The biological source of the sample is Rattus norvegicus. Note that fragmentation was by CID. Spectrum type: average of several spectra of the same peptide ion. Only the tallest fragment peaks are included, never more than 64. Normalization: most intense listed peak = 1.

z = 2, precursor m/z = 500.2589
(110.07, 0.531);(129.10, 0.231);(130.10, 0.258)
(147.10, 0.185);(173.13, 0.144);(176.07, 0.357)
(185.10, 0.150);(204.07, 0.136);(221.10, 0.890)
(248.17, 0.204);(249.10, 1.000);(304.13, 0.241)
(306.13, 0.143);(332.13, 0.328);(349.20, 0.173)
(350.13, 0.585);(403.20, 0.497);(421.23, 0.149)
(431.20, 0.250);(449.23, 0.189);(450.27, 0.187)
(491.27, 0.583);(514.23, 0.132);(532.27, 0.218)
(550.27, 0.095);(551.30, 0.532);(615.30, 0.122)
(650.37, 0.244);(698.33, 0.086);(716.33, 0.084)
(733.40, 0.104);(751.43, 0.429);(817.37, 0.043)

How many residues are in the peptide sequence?
It has 9 residues.

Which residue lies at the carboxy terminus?
Lysine, K.

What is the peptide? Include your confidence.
{"Q[-17.0265]HTVTTTTK": "99%"}

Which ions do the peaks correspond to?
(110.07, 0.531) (?);(129.10, 0.231) (y1-H2O+);(130.10, 0.258) (?)
(147.10, 0.185) (?);(173.13, 0.144) (?);(176.07, 0.357) (?)
(185.10, 0.150) (?);(204.07, 0.136) (?);(221.10, 0.890) (a2+)
(248.17, 0.204) (y2+);(249.10, 1.000) (b2+);(304.13, 0.241) (?)
(306.13, 0.143) (?);(332.13, 0.328) (b3-H2O+);(349.20, 0.173) (y3+)
(350.13, 0.585) (b3+);(403.20, 0.497) (?);(421.23, 0.149) (?)
(431.20, 0.250) (b4-H2O+);(449.23, 0.189) (b4+);(450.27, 0.187) (y4+)
(491.27, 0.583) (precursor-H2O++);(514.23, 0.132) (?);(532.27, 0.218) (b5-H2O+)
(550.27, 0.095) (b5+);(551.30, 0.532) (y5+);(615.30, 0.122) (?)
(650.37, 0.244) (y6+);(698.33, 0.086) (?);(716.33, 0.084) (?)
(733.40, 0.104) (y7-H2O+);(751.43, 0.429) (y7+);(817.37, 0.043) (?)